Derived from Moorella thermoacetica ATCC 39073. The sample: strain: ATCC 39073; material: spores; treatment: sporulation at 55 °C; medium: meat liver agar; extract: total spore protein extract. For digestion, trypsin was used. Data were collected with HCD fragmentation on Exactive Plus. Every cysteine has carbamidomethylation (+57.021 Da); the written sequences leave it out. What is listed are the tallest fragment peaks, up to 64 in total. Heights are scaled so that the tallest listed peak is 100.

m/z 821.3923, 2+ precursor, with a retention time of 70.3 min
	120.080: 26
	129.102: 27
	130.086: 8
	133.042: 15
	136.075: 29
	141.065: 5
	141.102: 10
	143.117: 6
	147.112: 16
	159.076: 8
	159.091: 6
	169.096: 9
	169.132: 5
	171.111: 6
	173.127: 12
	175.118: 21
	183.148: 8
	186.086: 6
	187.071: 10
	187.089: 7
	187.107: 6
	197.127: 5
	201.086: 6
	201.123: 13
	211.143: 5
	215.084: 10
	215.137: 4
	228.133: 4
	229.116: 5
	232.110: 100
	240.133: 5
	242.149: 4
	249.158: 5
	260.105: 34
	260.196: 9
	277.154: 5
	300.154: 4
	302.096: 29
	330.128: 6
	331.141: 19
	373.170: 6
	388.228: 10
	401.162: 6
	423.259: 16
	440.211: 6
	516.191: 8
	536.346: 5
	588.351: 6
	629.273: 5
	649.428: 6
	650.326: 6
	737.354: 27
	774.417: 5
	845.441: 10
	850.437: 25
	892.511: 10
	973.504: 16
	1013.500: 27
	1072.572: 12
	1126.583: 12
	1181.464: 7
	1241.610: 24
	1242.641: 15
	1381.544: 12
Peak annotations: 120.080 immonium F, 136.075 immonium Y, 159.076 a2, 175.118 y1, 187.071 b2, 302.096 b3, 330.128 int(DVD), 373.170 a4, 388.228 y3, 401.162 b4, 516.191 b5, 629.273 b6, 650.326 y5, 737.354 y6, 850.437 y7, 1013.500 y8, 1126.583 y9, 1241.610 y10
Interpretation: N(deam)ADVDLYISFDNVR - confident, 98%
Modified residues: deamidation on N1
Formula: C72H108N18O26
Mass error: +1.1 ppm
Bonds covered: 10 of 13
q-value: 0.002
From protein: D-xylose-binding periplasmic protein (Moth_2022, Q2RGX1)
Residues: 141-154
Taxon: Moorella thermoacetica
Observed mass: 1640.770 Da
Order taken from the database: N1-A2, F10-D11, N12-V13